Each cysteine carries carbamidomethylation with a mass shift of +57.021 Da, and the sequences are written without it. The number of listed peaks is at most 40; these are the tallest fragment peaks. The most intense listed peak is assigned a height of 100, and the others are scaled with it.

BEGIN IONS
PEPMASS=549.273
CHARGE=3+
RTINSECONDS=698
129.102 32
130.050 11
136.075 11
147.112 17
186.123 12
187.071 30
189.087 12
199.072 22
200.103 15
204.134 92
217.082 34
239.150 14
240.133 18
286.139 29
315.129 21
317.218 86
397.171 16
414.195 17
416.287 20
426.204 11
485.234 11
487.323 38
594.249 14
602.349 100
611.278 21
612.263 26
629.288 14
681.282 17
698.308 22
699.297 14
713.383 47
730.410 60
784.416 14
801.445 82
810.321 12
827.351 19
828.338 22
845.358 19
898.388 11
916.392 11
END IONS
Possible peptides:
1) QKGEGESEAQDAVIGK [very high]
Modified residues: none
Formula: C67H112N20O28
From protein: Uncharacterized protein (SMACR_02412, A0A8S8ZGS2)
What each peak is: 602.349 [y6], 204.134 [y2], 317.218 [y3], 801.445 [y8], 730.410 [y7], 713.383 [y7-NH3], 487.323 [y5], 217.082 [int ES], 129.102 [y1-H2O], 187.071 [int GE], 286.139 [int DAV], 612.263 [b6-NH3], 828.338 [b8-NH3], 199.072 [int ES-H2O], 698.308 [b7-H2O], 611.278 [b6-H2O], 315.129 [int AQD], 416.287 [y4], 827.351 [b8-H2O], 845.358 [b8], 240.133 [b2-NH3], 414.195 [int QDAV], 147.112 [y1], 200.103 [int AQ], 239.150 [b2-H2O], 629.288 [b6], 699.297 [b7-NH3], 784.416 [y8-NH3], 189.087 [int ES-CO], 186.123 [y2-H2O], 898.388 [b9-H2O], 916.392 [b9]

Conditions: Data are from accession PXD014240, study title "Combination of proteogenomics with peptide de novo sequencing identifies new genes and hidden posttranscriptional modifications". The origin of the sample is Sordaria macrospora. The sample: strain: R19027 (wild type); genotype: wild type; genome: PRJNA391581; material: mycelium; time: 7 days; medium: BMM liquid medium; method: trypsin digestion, pH 8. The sample was digested using trypsin.